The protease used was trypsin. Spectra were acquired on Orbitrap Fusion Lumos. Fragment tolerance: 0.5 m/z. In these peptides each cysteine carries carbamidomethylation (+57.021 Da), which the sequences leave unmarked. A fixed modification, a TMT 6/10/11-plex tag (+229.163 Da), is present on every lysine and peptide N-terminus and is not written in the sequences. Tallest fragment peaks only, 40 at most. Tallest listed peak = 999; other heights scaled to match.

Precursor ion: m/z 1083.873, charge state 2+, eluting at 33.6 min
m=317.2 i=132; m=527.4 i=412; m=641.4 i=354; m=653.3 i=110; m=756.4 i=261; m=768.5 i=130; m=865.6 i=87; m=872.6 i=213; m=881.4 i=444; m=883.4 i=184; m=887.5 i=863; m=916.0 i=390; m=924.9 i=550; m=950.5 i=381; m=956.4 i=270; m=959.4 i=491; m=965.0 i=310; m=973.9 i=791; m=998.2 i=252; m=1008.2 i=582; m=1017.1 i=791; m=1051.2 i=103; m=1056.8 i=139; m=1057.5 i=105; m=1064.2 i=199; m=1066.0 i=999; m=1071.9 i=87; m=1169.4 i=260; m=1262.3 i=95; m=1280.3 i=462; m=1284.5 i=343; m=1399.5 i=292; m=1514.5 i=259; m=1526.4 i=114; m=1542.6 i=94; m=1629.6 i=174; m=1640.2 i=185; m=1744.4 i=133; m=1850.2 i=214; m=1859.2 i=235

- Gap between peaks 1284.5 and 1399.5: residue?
  Between the peaks lies a gap of 115.0, matching aspartate (D), for which the residue mass is 115.0.

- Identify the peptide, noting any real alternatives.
  SPLNDMS[+79.9663]DDDDDDDSSD
Estimated probability: 99%

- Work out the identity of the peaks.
  317.2 = b1 | 527.4 = b3 | 641.4 = b4 | 653.3 = y6 | 756.4 = b5 | 883.4 = y8 | 887.5 = b6 | 956.4 = b7-H3PO4 | 998.2 = y9 | 1169.4 = b8 | 1262.3 = y11-H2O | 1280.3 = y11 | 1284.5 = b9 | 1399.5 = b10 | 1514.5 = b11 | 1526.4 = y13 | 1629.6 = b12 | 1640.2 = y14

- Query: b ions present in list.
  b1, b3, b4, b5, b6, b8, b9, b10, b11 and b12.

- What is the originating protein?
  Pleckstrin homology domain-containing family F member 2 (PLEKHF2, Q9H8W4), residues 233 to 249.

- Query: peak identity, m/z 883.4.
  The peak at m/z 883.4 is the ion y8, which here means the last 8 residues (DDDDDSSD), charge 1+.

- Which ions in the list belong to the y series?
  y6, y8, y9, y11, y13 and y14.